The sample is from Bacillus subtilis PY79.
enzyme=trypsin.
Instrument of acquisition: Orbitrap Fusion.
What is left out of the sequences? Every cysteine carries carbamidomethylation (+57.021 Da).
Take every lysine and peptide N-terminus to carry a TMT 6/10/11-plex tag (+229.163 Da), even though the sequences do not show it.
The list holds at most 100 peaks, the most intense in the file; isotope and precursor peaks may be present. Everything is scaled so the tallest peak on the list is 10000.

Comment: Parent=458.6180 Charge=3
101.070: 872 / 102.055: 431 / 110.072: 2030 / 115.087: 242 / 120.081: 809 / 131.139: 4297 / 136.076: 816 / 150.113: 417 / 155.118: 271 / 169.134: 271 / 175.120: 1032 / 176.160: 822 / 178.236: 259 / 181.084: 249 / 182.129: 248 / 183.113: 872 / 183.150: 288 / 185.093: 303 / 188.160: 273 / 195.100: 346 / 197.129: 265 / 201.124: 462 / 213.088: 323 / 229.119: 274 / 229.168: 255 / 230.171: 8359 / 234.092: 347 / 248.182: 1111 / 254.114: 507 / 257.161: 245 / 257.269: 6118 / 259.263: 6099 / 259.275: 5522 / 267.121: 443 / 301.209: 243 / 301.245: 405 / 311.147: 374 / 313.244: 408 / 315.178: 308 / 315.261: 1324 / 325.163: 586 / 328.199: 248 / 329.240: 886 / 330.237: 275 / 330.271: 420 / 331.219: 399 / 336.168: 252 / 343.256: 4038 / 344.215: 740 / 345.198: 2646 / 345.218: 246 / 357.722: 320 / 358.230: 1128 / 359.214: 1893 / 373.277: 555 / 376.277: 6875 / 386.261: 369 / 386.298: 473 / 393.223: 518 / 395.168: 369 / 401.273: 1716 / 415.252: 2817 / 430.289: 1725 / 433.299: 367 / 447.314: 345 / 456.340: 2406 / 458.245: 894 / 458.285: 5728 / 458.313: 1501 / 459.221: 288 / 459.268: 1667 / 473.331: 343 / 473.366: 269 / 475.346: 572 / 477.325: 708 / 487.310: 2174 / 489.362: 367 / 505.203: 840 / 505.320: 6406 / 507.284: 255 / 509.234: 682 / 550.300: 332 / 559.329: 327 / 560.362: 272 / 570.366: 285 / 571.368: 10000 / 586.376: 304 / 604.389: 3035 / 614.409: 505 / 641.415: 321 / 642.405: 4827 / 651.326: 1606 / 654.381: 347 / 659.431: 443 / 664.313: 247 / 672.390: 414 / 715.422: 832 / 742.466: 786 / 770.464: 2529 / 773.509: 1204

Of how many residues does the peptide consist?
It contains 8 residues.

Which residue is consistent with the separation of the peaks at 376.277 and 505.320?
Observed 129.043, residue mass 129.043, matched to glutamate (E).

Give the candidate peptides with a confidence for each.
1) LLN[Deamidated]AQVEK: 99%

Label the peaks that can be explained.
101.070	Imm-Q
102.055	Imm-E
131.139	reporter
230.171	tag ion
315.261	a1
343.256	b1
357.722	y4-H2O 2+
376.277	y1
456.340	b2
487.310	y2-H2O
505.320	y2
571.368	b3
586.376	y3-H2O
604.389	y3
614.409	a4
642.405	b4
715.422	y4-NH3
742.466	a5
770.464	b5

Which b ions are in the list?
b1, b2, b3, b4 and b5.

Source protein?
Stage V sporulation protein AF (spoVAF, P31845), residues 88 to 95.

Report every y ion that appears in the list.
y1, y2 and y3.

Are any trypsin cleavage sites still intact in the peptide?
Zero.